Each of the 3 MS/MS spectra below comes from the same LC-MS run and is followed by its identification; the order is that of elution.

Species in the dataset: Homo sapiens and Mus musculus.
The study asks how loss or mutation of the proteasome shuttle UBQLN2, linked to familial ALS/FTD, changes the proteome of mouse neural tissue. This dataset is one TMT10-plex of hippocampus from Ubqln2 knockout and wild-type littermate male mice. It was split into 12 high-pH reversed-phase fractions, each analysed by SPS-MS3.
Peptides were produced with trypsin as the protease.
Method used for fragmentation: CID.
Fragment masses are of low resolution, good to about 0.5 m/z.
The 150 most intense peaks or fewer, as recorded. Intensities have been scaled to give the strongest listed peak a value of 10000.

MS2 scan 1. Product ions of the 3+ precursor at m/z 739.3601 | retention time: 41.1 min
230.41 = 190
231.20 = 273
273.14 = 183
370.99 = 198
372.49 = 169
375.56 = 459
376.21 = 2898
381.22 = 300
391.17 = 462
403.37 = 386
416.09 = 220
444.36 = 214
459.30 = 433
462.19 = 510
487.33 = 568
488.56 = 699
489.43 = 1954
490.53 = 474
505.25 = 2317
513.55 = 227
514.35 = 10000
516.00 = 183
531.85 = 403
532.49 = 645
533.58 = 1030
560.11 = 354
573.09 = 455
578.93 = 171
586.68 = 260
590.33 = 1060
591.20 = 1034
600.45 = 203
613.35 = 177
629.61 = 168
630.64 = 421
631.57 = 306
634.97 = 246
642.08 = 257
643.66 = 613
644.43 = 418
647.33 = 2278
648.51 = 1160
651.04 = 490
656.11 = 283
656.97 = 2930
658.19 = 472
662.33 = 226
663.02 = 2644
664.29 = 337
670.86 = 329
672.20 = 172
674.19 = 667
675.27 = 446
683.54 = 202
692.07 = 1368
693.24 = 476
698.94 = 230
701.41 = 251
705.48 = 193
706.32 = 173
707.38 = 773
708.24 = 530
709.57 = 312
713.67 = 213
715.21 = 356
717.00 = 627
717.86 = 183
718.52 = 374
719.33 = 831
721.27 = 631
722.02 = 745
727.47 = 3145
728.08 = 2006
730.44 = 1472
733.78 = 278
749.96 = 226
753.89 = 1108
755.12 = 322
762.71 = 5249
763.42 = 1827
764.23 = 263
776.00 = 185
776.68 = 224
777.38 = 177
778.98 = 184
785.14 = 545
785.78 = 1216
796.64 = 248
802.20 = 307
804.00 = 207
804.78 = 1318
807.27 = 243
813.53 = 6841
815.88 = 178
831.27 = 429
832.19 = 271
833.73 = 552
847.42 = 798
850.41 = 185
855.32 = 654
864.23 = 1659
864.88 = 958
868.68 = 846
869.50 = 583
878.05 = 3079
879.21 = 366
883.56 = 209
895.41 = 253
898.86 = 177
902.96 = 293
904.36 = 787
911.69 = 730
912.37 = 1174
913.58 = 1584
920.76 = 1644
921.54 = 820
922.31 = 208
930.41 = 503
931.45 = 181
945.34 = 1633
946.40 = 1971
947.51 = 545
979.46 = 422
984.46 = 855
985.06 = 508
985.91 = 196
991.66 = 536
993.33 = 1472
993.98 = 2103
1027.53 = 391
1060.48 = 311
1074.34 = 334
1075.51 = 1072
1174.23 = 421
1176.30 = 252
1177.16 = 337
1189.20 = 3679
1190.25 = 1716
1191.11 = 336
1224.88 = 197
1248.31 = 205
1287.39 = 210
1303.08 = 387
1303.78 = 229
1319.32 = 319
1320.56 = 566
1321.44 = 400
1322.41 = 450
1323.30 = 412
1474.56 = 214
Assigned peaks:
376.21,y_1
489.43,y_2
590.33,y_3
647.33,y_4
930.41,y_7
1027.53,y_8
514.35,y_8 2+
762.71,y_12 2+
813.53,y_13 2+
878.05,y_14 2+
913.58,y_15 2+
993.98,y_16 2+
663.02,y_16 3+
391.17,b_3
462.19,b_4
945.34,b_8
1060.48,b_9
1189.20,b_10
727.47,b_13 2+
785.78,b_14 2+
864.23,b_16 2+
920.76,b_17 2+
753.89,y_12-H2O 2+
984.46,y_16-H2O 2+
674.19,b_6-H2O
692.07,b_6 or b_12 2+
490.53,y_2 isotope
648.51,y_4 isotope
931.45,y_7 isotope
1190.25,b_10 isotope
Sequence: TEC(+57.02)AETPRDEPPADGTLK(+229.16)
Conf.: very high
Modifications: carbamidomethylation on C3 and a TMT 6/10/11-plex tag on K18 | Chemical formula: C89[13C]4H151N24[15N]O35S | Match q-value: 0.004 | Neutral mass: 2215.058 Da | Order taken from the database: T1-E2, P7-R8, P12-A13

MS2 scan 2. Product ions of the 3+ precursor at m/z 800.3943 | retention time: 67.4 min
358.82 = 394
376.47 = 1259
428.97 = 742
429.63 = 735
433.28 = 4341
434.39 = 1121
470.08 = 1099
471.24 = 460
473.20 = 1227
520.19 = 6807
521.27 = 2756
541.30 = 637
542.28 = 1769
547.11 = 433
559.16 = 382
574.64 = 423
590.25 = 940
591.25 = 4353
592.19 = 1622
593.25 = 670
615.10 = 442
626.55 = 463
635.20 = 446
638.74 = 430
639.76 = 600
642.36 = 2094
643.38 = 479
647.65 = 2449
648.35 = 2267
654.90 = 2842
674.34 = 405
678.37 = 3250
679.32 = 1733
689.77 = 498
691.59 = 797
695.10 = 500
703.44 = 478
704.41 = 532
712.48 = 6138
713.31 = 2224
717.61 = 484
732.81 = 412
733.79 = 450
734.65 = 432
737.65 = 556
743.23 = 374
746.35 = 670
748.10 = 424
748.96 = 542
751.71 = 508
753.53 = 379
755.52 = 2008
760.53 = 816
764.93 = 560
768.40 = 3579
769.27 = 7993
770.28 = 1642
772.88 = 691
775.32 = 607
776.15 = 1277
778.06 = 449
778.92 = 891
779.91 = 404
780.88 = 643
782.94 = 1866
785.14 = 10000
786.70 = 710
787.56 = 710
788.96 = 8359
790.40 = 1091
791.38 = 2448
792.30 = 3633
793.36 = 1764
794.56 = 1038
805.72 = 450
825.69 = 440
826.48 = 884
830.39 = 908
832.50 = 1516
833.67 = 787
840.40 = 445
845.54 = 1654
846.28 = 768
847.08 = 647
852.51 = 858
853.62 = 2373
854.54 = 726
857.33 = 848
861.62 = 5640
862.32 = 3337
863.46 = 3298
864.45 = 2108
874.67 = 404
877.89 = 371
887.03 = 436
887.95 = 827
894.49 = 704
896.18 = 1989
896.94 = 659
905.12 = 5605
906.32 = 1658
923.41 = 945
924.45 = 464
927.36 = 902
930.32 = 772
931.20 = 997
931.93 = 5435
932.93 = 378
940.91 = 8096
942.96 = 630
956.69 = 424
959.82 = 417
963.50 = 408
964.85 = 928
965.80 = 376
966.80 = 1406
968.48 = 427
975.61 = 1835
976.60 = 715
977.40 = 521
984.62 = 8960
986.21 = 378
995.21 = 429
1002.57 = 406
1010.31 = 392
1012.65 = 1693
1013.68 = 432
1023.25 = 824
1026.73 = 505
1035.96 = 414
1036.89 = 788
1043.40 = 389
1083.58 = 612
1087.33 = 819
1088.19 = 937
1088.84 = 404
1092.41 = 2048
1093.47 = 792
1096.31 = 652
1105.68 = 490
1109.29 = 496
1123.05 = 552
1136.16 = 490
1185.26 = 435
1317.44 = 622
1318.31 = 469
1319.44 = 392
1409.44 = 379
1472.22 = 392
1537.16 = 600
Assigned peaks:
433.28,y_2
520.19,y_3
591.25,y_4
678.37,y_5
792.30,y_6
1105.68,y_9
995.21,b_8
590.25,b_10 2+
647.65,b_11 2+
712.48,b_12 2+
769.27,b_13 2+
861.62,b_15 2+
905.12,b_16 2+
940.91,b_17 2+
1012.65,b_19 2+
852.51,b_15-H2O 2+
376.47,b_6 2+ or y_1
434.39,y_2 isotope
521.27,y_3 isotope
592.19,y_4 isotope
679.32,y_5 isotope
793.36,y_6 isotope
Sequence: HAEQERDELADEIANSASGK(+229.16)
Conf.: very high
Modifications: a TMT 6/10/11-plex tag on K20 | Chemical formula: C95[13C]4H160N29[15N]O39 | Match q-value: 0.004 | Neutral mass: 2398.161 Da | Order taken from the database: H1-E8, L9-A10

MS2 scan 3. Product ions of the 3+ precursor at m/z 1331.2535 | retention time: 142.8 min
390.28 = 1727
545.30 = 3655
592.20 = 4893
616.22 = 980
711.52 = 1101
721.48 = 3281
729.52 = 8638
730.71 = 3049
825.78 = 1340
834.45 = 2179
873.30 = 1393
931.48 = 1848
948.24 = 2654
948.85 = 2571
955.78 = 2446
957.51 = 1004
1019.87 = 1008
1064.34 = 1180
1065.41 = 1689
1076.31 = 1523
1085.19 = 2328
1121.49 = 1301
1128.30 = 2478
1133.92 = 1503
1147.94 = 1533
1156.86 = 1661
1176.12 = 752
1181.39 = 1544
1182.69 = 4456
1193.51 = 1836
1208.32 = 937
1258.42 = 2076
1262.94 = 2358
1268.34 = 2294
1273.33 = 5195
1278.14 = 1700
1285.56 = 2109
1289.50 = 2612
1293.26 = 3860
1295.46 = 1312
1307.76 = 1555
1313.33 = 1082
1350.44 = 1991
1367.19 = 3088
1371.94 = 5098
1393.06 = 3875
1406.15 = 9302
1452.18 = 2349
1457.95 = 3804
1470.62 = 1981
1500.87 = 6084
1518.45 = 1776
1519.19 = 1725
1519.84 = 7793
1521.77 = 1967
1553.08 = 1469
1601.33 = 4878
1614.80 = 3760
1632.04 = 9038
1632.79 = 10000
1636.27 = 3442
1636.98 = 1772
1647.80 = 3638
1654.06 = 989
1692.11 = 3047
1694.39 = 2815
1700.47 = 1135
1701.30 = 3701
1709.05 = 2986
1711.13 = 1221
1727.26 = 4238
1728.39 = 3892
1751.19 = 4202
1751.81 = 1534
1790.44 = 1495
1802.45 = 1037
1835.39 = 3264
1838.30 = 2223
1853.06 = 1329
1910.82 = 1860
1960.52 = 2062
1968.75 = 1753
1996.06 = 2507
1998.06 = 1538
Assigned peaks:
390.28,y_3
592.20,y_5
721.48,y_6
834.45,y_7
1156.86,y_20 2+
1293.26,y_23 2+
1632.04,y_30 2+
545.30,b_3
729.52,b_5
955.78,b_7
1751.19,b_16
1393.06,b_25 2+
1521.77,b_27 2+
1700.47,b_30 2+
931.48,y_8-H2O
711.52,b_5-H2O
730.71,b_5 isotope
Sequence: (+229.16)-VTDALPEPEPAGAMAASEEGEEEEDEEDLEAMQSR picked at isotope +1
Conf.: high
Modifications: a TMT 6/10/11-plex tag on the N-terminus | Chemical formula: C160[13C]4H257N40[15N]O70S2 | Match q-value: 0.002 | Neutral mass: 3990.739 Da (M+1 peak) | Order taken from the database: V1-D3, A4-L5, P6-E7, P8-G12, A13-A15, S17-D25, A31-M32, Q33-R35